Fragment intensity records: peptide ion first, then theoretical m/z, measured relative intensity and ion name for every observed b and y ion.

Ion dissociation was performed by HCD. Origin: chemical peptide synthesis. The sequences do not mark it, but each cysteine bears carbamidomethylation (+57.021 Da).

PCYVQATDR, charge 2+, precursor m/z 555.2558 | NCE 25
mz[852.421]=100 (y7)
mz[258.091]=63 (b2)
mz[1012.452]=47 (y8)
mz[689.358]=38 (y6)
mz[590.289]=38 (y5)
mz[421.154]=28 (b3)
mz[506.729]=18 (y8++)
mz[462.231]=18 (y4)
mz[520.222]=15 (b4)
mz[175.119]=10 (y1)
mz[391.194]=8 (y3)
mz[648.281]=6 (b5)
mz[935.393]=5 (b8)
mz[719.318]=3 (b6)
mz[290.146]=2 (y2)

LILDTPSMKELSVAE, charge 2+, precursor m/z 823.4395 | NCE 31
mz[227.175]=100 (b2)
mz[219.098]=62 (y2)
mz[1090.545]=52 (y10)
mz[148.060]=31 (y1)
mz[556.334]=19 (b5)
mz[1419.704]=18 (y13)
mz[455.286]=16 (b4)
mz[1306.620]=14 (y12)
mz[340.259]=12 (b3)
mz[1191.593]=12 (y11)
mz[1241.681]=10 (b11)
mz[1328.713]=9 (b12)
mz[1128.597]=9 (b10)
mz[775.420]=7 (y7)
mz[318.166]=5 (y3)
mz[545.776]=5 (y10++)
mz[871.459]=4 (b8)
mz[1427.781]=4 (b13)
mz[906.460]=4 (y8)
mz[993.492]=3 (y9)
mz[564.802]=3 (b10++)
mz[405.198]=3 (y4)
mz[596.300]=2 (y11++)
mz[621.344]=2 (b11++)
mz[664.860]=2 (b12++)
mz[999.554]=2 (b9)

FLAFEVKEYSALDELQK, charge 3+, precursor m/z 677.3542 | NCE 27
mz[885.451]=100 (y15++)
mz[261.160]=37 (b2)
mz[849.933]=28 (y14++)
mz[632.325]=14 (y5)
mz[903.478]=12 (y8)
mz[745.409]=12 (y6)
mz[332.197]=11 (b3)
mz[711.877]=9 (y12++)
mz[941.993]=9 (y16++)
mz[776.399]=9 (y13++)
mz[816.446]=8 (y7)
mz[1195.584]=7 (y10)
mz[1066.542]=6 (y9)
mz[662.343]=6 (y11++)
mz[517.298]=5 (y4)
mz[275.171]=3 (y2)
mz[964.514]=3 (b8)
mz[388.255]=3 (y3)
mz[147.113]=3 (y1)
mz[1323.679]=3 (y11)
mz[608.308]=3 (b5)
mz[373.208]=2 (y6++)
mz[707.376]=2 (b6)
mz[1127.577]=2 (b9)
mz[1285.646]=2 (b11)
mz[479.265]=1 (b4)
mz[1422.747]=1 (y12)
mz[1214.609]=1 (b10)
mz[878.446]=1 (b15++)
mz[643.327]=1 (b11++)

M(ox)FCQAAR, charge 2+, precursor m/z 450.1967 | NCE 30
mz[605.282]=100 (y5)
mz[445.252]=53 (y4)
mz[175.119]=42 (y1)
mz[317.193]=31 (y3)
mz[752.351]=30 (y6)
mz[246.156]=18 (y2)
mz[295.111]=11 (b2)
mz[455.142]=10 (b3)
mz[303.145]=3 (y5++)

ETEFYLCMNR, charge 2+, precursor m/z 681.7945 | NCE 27
mz[693.317]=100 (y5)
mz[856.380]=97 (y6)
mz[580.233]=76 (y4)
mz[1003.449]=54 (y7)
mz[1132.491]=30 (y8)
mz[420.202]=19 (y3)
mz[360.140]=17 (b3)
mz[231.098]=12 (b2)
mz[289.162]=11 (y2)
mz[175.119]=6 (y1)
mz[502.228]=6 (y7++)
mz[507.209]=3 (b4)
mz[670.272]=3 (b5)
mz[428.694]=3 (y6++)
mz[347.162]=2 (y5++)